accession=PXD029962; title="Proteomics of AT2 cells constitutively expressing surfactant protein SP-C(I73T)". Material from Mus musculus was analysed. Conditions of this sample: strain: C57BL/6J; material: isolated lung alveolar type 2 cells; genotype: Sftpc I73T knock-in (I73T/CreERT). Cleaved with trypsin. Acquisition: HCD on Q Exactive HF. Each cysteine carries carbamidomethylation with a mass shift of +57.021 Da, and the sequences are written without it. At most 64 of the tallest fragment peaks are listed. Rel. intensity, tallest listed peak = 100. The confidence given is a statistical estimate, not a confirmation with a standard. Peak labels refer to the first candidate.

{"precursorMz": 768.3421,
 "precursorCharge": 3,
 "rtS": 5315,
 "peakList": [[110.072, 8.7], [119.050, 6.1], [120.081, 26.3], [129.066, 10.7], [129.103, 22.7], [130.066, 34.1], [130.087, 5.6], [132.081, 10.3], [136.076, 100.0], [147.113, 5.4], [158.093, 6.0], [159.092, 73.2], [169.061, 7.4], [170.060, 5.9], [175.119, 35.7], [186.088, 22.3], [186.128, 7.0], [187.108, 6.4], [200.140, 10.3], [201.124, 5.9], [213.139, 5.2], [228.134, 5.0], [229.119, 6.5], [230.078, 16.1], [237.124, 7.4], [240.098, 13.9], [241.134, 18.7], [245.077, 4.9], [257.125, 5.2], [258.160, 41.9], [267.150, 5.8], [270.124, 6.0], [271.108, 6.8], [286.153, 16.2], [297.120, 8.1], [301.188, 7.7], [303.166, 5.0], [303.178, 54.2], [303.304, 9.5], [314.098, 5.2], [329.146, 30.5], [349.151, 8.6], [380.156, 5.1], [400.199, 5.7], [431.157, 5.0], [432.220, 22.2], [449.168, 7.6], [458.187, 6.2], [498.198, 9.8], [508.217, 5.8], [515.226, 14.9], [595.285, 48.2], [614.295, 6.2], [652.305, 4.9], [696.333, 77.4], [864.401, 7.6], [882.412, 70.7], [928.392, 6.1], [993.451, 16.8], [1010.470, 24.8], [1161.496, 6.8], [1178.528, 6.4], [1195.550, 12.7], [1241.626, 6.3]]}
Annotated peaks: 175.119 = y1 +R; 303.178 = y2 +Q; 432.220 = y3 +E; 595.285 = y4 +Y; 696.333 = y5 +T; 882.412 = y6 +W; 1010.470 = y7 +Q; 1195.550 = y9 +GQ; 286.153 = b2 +WV; 400.199 = b3 +N; 515.226 = b4 +D; 614.295 = b5 +V; 158.093 = y1-NH3; 864.401 = y6-H2O; 993.451 = y7-NH3; 1178.528 = y9-NH3; 498.198 = b4-NH3; 258.160 = a2; 186.088 = internal GQ; 201.124 = internal VE-CO; 229.119 = internal VE; 230.078 = internal ND; 245.077 = internal ED; 257.125 = internal QQ; 329.146 = internal VND; 349.151 = internal YGQ; 458.187 = internal NDVE; 136.076 = immonium Y; 159.092 = immonium W
Peptide call: WVNDVEDSYGQQWTYEQR [99%]
Chemical formula: C102H139N27O35
Theoretical neutral mass: 2301.9927 Da
Share of listed intensity explained: 70%
Bonds covered: 12 of 17
Protein match: Sodium/potassium-transporting ATPase subunit alpha-1 (Atp1a1, Q8VDN2)
Organism: Mus musculus
Observed mass: 2302.004 Da